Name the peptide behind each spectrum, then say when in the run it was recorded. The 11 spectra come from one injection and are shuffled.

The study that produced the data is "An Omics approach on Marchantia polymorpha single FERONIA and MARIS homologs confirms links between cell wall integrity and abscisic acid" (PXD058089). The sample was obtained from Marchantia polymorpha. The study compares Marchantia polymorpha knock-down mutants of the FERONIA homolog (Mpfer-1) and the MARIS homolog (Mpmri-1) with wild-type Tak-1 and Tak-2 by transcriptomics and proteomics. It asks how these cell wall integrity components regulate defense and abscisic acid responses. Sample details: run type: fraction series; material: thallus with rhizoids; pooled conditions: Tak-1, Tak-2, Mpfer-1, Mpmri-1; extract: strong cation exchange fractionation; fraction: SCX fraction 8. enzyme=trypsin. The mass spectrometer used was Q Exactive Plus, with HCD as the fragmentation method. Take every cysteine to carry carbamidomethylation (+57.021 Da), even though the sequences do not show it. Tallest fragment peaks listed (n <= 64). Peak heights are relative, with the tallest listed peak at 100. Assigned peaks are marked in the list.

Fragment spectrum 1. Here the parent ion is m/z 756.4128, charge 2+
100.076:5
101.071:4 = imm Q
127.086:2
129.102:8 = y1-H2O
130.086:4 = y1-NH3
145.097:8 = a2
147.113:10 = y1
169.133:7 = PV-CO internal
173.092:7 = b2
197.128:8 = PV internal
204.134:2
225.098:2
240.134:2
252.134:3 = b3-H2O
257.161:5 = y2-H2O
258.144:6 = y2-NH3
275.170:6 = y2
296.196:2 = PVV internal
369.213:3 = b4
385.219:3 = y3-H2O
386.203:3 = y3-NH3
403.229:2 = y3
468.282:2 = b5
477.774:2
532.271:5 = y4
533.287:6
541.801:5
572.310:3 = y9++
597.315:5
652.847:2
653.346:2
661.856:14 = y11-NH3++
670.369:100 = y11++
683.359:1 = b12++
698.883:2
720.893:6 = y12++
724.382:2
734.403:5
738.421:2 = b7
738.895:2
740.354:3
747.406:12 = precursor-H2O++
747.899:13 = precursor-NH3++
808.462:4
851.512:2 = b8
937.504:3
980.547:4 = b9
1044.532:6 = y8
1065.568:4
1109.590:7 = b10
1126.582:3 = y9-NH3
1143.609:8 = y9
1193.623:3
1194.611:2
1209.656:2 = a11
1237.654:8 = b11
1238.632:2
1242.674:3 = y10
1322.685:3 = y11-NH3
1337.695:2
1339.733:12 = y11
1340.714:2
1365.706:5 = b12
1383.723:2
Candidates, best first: {"ATPVVNRLEEQQK": "confident"}
Eluted at 39.1 min

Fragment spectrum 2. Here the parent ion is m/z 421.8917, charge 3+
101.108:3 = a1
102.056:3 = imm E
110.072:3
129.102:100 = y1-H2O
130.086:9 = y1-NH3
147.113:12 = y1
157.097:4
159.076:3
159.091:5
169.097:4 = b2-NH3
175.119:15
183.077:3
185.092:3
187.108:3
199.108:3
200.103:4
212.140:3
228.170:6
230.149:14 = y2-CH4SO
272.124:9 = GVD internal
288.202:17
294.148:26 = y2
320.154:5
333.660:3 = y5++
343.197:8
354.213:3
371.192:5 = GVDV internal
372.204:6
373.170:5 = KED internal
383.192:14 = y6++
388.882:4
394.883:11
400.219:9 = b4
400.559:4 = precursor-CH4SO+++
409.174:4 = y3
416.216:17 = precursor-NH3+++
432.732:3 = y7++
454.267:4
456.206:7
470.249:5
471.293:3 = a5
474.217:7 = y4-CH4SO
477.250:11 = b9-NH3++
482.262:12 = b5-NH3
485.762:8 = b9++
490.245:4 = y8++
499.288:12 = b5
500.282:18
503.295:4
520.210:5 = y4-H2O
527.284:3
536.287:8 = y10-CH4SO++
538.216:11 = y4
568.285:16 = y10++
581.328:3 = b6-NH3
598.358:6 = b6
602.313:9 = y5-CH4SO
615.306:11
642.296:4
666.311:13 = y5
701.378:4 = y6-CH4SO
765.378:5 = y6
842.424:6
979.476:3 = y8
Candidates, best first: {"KGVDVVKEDM[Oxidation]K": "confident"}
Eluted at 15.0 min

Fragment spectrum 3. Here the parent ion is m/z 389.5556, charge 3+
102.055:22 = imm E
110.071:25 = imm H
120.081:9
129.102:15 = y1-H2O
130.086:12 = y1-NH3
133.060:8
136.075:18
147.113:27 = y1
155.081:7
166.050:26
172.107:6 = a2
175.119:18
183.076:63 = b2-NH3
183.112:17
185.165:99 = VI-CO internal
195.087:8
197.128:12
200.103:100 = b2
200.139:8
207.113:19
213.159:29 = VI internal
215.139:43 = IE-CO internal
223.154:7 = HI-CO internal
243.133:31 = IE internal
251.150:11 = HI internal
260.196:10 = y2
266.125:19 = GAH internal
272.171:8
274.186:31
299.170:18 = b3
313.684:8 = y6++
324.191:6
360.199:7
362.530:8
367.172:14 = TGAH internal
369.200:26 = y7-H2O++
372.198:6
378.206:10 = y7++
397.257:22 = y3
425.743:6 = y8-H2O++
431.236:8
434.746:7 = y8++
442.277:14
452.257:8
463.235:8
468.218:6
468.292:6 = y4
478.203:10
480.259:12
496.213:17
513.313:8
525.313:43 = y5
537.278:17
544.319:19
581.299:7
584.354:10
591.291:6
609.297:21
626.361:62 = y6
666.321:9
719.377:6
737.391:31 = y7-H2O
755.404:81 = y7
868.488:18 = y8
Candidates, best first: {"AQVIETGAHIK": "confident"}
Eluted at 31.0 min

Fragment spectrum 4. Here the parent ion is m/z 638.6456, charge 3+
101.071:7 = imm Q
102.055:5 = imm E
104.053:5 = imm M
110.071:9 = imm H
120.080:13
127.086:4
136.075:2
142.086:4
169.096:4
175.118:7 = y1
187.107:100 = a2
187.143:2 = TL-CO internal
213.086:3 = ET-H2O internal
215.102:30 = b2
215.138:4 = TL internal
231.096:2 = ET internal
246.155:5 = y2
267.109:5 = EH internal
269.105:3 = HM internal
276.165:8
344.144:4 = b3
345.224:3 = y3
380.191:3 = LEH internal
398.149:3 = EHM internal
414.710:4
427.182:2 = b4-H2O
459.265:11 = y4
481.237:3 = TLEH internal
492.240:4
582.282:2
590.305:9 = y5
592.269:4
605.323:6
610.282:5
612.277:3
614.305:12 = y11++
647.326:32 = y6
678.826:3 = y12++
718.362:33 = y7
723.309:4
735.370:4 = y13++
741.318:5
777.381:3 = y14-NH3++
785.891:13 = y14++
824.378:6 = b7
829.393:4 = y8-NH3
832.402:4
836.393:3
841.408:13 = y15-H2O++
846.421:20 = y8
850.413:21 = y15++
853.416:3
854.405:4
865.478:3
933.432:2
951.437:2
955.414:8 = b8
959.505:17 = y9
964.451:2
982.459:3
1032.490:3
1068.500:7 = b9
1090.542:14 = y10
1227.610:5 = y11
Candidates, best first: {"DVETLEHMLQAGMNVAR": "confident"}
Likely also present: ELVDEHDIVFLLTDTR [z=3] - y2 276.165, y4 492.240, y5 605.323, y7 865.478, b8 951.437
Eluted at 92.7 min

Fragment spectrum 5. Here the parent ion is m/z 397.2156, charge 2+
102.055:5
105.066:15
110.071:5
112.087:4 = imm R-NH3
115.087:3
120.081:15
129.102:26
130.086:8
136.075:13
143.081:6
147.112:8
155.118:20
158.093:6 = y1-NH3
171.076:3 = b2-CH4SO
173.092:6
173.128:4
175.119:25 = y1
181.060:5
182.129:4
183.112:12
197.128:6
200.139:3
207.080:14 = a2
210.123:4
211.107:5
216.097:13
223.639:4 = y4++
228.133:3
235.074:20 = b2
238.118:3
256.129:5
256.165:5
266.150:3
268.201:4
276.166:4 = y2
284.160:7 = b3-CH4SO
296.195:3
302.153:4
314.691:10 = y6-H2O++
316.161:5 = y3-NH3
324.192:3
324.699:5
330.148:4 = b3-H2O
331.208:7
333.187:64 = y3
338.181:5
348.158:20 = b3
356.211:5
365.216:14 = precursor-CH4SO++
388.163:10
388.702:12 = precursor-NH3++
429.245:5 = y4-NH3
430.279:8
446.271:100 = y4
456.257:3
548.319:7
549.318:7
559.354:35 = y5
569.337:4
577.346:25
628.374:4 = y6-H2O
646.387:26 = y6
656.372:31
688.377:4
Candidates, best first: {"M[Oxidation]SILGTR": "confident"}
Eluted at 31.8 min

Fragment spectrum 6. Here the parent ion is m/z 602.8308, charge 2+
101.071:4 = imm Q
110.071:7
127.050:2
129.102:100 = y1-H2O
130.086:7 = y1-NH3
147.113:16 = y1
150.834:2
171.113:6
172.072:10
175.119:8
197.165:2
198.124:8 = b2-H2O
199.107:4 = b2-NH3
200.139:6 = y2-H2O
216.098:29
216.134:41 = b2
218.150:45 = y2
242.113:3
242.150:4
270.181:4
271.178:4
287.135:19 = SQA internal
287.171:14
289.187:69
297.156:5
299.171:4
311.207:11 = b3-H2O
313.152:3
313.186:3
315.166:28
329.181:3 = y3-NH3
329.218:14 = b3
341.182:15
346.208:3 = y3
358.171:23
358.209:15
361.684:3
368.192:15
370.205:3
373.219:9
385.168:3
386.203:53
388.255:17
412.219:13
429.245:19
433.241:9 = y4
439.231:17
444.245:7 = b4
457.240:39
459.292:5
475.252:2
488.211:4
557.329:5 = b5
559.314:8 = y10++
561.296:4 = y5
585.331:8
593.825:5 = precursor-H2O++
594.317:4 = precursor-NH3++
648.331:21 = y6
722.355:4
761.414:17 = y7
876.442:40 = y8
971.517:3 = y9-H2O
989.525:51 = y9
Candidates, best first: {"SKLDLSQSQAK": "confident"}
Eluted at 22.7 min

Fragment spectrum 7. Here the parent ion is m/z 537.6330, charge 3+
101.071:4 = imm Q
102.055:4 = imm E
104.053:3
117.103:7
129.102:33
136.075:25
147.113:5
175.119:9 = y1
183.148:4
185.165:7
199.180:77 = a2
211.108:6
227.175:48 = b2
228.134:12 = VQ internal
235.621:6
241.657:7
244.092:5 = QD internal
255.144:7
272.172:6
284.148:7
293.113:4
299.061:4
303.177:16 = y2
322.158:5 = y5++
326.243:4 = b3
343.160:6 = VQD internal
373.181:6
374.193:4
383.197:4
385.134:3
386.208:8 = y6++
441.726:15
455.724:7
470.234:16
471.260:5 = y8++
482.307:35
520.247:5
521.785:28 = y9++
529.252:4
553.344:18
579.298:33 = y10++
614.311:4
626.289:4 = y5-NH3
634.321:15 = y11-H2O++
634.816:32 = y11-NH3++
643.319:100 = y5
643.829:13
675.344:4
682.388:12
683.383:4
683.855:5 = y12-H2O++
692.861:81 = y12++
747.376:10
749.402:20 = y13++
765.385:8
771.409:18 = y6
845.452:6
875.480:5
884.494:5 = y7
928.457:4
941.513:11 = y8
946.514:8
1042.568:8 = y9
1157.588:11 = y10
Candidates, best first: {"LLVQDTGLKPNEQR": "confident"}
Likely also present: SREPPPTYEAPLPR [z=3] - y2 272.172, b3 373.181, b4 470.234, y4 482.307, y5 553.344, y6 682.388, b7 765.385, y7 845.452
Eluted at 48.6 min

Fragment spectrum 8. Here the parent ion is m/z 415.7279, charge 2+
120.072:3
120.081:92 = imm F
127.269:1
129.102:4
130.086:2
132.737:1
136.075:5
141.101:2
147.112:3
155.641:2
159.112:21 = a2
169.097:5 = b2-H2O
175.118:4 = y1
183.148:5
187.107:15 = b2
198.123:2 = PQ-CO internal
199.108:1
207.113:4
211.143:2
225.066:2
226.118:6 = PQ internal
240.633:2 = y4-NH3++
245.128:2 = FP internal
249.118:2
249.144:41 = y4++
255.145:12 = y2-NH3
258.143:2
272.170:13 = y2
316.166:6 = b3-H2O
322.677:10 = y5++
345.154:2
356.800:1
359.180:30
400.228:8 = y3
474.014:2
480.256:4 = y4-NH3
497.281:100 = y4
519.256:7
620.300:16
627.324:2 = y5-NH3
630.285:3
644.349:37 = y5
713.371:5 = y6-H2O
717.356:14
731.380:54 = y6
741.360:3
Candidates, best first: {"VSFPQPR": "confident"}
Eluted at 43.7 min

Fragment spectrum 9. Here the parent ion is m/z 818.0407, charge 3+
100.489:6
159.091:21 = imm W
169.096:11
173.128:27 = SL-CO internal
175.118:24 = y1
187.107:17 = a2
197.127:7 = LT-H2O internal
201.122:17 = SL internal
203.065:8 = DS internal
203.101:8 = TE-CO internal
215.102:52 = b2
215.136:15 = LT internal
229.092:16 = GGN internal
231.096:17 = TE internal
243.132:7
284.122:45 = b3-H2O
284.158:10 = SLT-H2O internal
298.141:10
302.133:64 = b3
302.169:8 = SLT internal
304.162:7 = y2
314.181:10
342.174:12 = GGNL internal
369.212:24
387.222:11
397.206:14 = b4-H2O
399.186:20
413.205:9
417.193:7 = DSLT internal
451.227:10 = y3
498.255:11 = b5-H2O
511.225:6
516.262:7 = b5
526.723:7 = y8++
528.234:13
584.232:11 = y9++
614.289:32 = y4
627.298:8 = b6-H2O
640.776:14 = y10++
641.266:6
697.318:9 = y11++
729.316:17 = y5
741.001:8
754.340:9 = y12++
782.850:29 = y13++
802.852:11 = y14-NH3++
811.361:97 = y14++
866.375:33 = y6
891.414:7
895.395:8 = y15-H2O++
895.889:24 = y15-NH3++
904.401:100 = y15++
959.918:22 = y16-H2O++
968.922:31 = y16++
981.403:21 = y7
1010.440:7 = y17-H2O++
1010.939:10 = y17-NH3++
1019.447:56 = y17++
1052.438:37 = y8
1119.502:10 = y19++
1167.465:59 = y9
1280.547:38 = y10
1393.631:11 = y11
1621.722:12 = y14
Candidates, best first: {"VDSLTEWGGNLLDADHDYFER": "confident"}
Eluted at 89.8 min

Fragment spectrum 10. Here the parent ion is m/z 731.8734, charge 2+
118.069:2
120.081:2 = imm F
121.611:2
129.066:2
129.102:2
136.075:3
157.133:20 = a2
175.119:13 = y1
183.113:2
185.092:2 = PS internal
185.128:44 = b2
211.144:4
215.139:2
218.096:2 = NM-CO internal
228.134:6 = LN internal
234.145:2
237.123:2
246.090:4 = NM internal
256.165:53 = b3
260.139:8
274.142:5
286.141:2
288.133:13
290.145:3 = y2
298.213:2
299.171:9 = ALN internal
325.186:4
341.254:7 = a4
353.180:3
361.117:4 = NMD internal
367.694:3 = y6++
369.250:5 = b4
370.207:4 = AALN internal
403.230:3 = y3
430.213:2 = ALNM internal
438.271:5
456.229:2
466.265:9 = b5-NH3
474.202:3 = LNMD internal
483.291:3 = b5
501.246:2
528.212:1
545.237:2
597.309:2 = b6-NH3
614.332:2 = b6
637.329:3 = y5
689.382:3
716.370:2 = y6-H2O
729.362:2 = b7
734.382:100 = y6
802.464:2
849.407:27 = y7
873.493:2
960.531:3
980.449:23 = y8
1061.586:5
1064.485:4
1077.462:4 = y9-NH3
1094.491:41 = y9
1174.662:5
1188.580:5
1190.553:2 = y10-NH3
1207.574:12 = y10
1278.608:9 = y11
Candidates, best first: {"LAALNMDPSFLDR": "confident"}
Likely also present: TWITSALGVEAVSK [z=2] - y2 234.145, b2 288.133, y7 689.382, y8 802.464, y10 960.531, y11 1061.586, y12 1174.662
Eluted at 84.6 min

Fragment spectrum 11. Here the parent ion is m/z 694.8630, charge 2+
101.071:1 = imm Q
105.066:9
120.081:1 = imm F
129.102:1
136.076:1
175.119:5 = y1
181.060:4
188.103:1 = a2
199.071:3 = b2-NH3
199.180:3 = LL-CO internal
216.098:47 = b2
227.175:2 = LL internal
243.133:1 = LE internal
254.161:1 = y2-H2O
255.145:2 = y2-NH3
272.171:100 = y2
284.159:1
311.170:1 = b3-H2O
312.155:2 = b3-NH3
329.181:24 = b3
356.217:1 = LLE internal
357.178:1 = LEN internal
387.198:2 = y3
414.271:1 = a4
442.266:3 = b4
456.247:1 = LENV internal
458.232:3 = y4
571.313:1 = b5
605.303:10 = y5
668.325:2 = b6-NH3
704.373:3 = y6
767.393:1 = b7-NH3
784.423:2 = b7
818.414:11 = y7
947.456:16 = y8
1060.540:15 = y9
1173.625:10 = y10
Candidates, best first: {"SQLLENVFADPR": "confident"}
Eluted at 80.2 min